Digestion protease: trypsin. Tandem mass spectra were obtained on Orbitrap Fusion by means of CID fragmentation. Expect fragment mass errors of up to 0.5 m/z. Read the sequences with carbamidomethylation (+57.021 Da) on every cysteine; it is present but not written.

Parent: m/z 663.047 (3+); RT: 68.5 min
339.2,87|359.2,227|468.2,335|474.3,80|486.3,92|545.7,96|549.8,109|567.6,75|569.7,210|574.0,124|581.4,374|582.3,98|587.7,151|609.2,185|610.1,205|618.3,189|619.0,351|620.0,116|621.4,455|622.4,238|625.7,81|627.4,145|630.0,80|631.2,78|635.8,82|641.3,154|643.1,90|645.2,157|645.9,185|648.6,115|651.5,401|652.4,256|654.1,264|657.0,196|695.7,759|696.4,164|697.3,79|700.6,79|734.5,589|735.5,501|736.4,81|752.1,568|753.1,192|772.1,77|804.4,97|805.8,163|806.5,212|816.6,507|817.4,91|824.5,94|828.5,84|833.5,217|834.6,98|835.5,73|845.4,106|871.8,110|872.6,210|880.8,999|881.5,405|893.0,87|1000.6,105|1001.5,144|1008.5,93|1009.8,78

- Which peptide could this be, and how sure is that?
  QVQELATAGQKVLFDLAR
ID confidence: confident
Alternatives: nothing close

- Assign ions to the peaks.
  359.2 y3
474.3 y4
621.4 y5
734.5 y6
833.5 y7
545.7 y9^2
574.0 y10^2
695.7 y13^2
752.1 y14^2
816.6 y15^2
880.8 y16^2
627.4 b12^2
339.2 b3-17
824.5 b8-17
871.8 b16^2 or y16-18^2
622.4 y5 M+1
834.6 y7 M+1

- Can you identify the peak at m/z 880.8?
  Identity of m/z 880.8: y16^2 - the last 16 residues (QELATAGQKVLFDLAR), charge 2+.